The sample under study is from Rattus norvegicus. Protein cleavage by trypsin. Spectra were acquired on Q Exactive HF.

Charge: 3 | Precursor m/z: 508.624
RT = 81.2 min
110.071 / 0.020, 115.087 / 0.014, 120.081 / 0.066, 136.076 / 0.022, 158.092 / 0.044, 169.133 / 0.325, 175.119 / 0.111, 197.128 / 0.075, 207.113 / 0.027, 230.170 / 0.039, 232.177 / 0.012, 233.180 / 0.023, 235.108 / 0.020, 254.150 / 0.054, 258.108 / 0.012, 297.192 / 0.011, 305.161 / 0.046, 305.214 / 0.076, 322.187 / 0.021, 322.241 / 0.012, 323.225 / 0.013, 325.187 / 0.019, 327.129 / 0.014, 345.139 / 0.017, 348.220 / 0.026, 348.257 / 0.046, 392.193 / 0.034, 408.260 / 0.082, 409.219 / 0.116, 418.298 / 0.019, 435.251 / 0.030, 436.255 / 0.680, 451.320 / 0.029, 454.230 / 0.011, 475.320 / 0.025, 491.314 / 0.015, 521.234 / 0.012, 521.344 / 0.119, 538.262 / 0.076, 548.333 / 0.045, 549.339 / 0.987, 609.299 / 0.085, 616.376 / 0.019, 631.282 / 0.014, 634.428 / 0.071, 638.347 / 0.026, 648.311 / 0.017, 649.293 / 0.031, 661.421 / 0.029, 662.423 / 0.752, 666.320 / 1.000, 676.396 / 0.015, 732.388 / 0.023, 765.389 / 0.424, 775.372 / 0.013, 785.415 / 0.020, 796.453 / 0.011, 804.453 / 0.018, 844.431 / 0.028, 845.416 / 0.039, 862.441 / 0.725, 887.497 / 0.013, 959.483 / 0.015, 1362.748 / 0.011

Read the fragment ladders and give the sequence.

The precursor at m/z 508.624 with charge 3+ has a neutral mass of 1522.850 Da.

Starting from water plus a proton (19.018), the y series reads from the C-terminus:
y1 175.119: +156.101 = R
y2 322.187: +147.068 = F
y3 409.219: +87.032 = S
y4 538.262: +129.043 = E
y5 609.299: +71.037 = A
y6 666.320: +57.021 = G
y7 765.389: +99.069 = V
y8 862.441: +97.052 = P
From the last y ion to the intact peptide (MH+): 661.42 = an unassigned stretch

Reading the b ions from the N-terminus, with a proton (1.007) as the start:
b1 436.255: +435.248 = M with the terminal +304.21
b2 549.339: +113.084 = L/I
b3 662.423: +113.084 = L/I

With a calculated mass of 1522.850 Da, [TMTpro]-MILPVGAESFR is the matched peptide. The masses do not tell L from I, so that choice is not read from the ladders.

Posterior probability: 0.99
Interpreted peaks: 120.081: F immonium | 158.092: y(1)-NH3 | 169.133: int PV-CO | 175.119: y(1) | 197.128: int PV | 207.113: int SF-CO | 235.108: int SF | 254.150: int PVG | 258.108: int GAE | 305.161: y(2)-NH3 | 305.214: cleaved tag | 322.187: y(2) | 325.187: int PVGA | 345.139: int GAES | 392.193: y(3)-NH3 | 408.260: a(1) | 409.219: y(3) | 436.255: b(1) | 454.230: int PVGAE | 521.234: y(4)-NH3 | 521.344: a(2) | 538.262: y(4) | 549.339: b(2) | 609.299: y(5) | 634.428: a(3) | 648.311: y(6)-H2O | 649.293: y(6)-NH3 | 662.423: b(3) | 666.320: y(6) | 765.389: y(7) | 844.431: y(8)-H2O | 845.416: y(8)-NH3 | 862.441: y(8)